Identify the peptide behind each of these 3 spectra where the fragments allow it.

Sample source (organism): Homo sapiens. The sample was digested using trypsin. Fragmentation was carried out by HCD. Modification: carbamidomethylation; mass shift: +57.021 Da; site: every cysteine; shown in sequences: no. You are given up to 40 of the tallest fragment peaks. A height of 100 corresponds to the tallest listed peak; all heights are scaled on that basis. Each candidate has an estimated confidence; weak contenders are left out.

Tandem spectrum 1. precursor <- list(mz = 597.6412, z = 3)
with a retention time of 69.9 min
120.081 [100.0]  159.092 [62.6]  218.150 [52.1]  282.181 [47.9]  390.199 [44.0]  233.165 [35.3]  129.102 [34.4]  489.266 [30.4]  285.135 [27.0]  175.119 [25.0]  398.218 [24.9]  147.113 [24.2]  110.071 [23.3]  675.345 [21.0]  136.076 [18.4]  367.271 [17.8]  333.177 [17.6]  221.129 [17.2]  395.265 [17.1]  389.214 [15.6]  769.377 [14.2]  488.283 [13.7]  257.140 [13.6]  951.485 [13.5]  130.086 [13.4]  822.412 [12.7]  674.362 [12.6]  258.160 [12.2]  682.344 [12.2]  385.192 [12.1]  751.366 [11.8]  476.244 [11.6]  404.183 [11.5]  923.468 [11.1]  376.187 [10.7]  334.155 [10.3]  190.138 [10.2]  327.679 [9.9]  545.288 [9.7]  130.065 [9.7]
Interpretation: FLHFHSVTFWVGN[+0.9840]AK
Probability correct: 99%
Cleavages seen: 12 of 14; Organism: Homo sapiens
Labelled peaks: 110.071 (imm H) | 120.081 (imm F) | 129.102 (y1-H2O) | 130.086 (y1-NH3) | 147.113 (y1) | 159.092 (imm W) | 218.150 (y2) | 233.165 (a2) | 257.140 (internal HF-CO) | 285.135 (internal HF) | 333.177 (y3) | 334.155 (internal FW) | 376.187 (b6-H2O++) | 385.192 (b6++) | 390.199 (y4) | 398.218 (b3) | 476.244 (b8-H2O++) | 489.266 (y5) | 545.288 (b4) | 675.345 (y6) | 682.344 (b5) | 751.366 (b6-H2O) | 769.377 (b6) | 822.412 (y7) | 923.468 (y8) | 951.485 (b8-H2O)

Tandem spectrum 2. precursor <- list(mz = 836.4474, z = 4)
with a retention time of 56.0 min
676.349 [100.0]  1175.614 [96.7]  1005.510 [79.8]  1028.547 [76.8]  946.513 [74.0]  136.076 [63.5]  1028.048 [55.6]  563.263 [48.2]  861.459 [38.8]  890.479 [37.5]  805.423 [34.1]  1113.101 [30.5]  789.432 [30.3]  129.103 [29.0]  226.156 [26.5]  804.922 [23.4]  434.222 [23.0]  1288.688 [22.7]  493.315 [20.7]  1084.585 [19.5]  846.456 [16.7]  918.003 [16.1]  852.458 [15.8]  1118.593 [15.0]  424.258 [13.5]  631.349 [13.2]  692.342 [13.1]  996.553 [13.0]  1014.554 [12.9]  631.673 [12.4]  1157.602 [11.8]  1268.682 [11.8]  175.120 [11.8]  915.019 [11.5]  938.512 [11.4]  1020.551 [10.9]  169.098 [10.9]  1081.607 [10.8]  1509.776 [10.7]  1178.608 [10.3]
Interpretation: PKPAVPM[+15.9949]KPMSINSNLLGYIGIDTIIEQMR
Probability correct: 50%
Runners-up: PKPAVPMKPM[+15.9949]SINSNLLGYIGIDTIIEQMR [50%]
Positional isomers that this scan does not fully resolve.
Organism: Homo sapiens
Labelled peaks under the best match: 136.076 (imm Y) | 169.098 (internal PA) | 175.120 (y1) | 226.156 (b2) | 434.222 (y3) | 493.315 (b5) | 563.263 (y4) | 631.349 (b18+++) | 676.349 (y5) | 789.432 (y6) | 804.922 (b15++) | 805.423 (b15++ isotope) | 852.458 (b16-H2O++) | 861.459 (b16++) | 890.479 (y7) | 918.003 (b17++) | 946.513 (b18++) | 1005.510 (y8) | 1028.048 (b19++) | 1028.547 (b19++ isotope) | 1084.585 (b20++) | 1113.101 (b21++) | 1118.593 (y9) | 1157.602 (y10-H2O) | 1175.614 (y10) | 1268.682 (b24-H2O++) | 1288.688 (y11)

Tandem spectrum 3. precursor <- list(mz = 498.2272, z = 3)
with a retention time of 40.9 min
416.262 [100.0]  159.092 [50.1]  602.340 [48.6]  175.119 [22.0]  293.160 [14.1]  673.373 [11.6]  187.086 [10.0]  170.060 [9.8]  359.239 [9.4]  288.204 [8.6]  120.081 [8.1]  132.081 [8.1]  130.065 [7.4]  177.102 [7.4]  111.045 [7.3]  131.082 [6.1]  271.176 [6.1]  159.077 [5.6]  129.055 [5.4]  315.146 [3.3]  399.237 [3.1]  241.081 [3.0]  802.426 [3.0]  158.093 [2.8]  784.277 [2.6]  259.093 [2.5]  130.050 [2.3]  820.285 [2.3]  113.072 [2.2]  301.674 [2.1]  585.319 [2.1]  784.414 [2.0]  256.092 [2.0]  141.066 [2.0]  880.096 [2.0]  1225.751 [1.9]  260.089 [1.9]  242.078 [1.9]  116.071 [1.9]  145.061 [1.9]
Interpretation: ASSGN[+0.9840]GSEEAWGALR
Probability correct: 99%
Cleavages seen: 8 of 14; Organism: Homo sapiens
Labelled peaks: 131.082 (a2) | 141.066 (b2-H2O) | 145.061 (internal SG) | 158.093 (y1-NH3) | 159.077 (b2) | 159.092 (imm W) | 175.119 (y1) | 241.081 (internal EE-H2O) | 242.078 (internal SGN[+0.9840]-H2O) | 259.093 (internal EE) | 260.089 (internal SGN[+0.9840]) | 271.176 (y2-NH3) | 288.204 (y2) | 293.160 (y5-NH3++) | 301.674 (y5++) | 315.146 (internal AWG) | 359.239 (y3) | 399.237 (y4-NH3) | 416.262 (y4) | 585.319 (y5-NH3) | 602.340 (y5) | 673.373 (y6) | 784.414 (y7-H2O) | 802.426 (y7) | 820.285 (b9)